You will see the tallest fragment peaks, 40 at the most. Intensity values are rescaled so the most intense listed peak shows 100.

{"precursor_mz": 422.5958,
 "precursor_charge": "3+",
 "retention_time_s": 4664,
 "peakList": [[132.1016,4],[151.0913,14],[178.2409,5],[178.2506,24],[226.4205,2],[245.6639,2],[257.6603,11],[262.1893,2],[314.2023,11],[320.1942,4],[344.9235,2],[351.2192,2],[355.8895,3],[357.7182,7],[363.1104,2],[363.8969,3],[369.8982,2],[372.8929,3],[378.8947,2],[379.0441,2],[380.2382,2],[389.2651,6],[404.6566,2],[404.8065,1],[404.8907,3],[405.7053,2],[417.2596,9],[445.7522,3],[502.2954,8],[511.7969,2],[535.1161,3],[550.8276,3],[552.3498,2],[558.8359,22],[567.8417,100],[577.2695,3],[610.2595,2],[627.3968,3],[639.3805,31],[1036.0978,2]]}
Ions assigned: 132.1016 = y1 +L; 552.3498 = y5; 639.3805 = y6 +S; 320.1942 = y6 2+; 417.2596 = b3 +RLF; 257.6603 = b4 2+ +P; 627.3968 = b5 +L; 314.2023 = b5 2+; 357.7182 = b6 2+ +S; 567.8417 = b10 2+; 445.7522 = b8-H2O 2+; 502.2954 = b9-H2O 2+; 558.8359 = b10-H2O 2+; 389.2651 = a3
Proposed sequence: RLFPLSGHLLL
Probability: 99%
Alternatives: nothing close
Calculated monoisotopic mass: 1264.7656 Da
Precursor error: -0.0 ppm
Explained intensity: 71%
Backbone bonds with an ion: 5 of 10
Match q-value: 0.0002
Protein match: Pre-mRNA-processing factor 17 (CDC40, O60508)
Protein positions: 295-305
Precursor neutral mass: 1264.766 Da

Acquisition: Source species: Homo sapiens. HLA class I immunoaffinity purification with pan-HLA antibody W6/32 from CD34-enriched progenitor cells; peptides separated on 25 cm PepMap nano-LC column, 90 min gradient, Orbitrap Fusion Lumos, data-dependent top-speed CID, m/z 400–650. Recorded for this sample: material: CD34-enriched hematopoietic progenitor cells from mobilized blood; clinical group: benign (no hematological malignancy); extract: HLA class I peptides (W6/32 immunoaffinity); method: nano-LC-MS/MS, Orbitrap Fusion Lumos, CID, positive. A protease was not used on the sample before the peptides were measured. Tandem mass spectra were obtained by CID.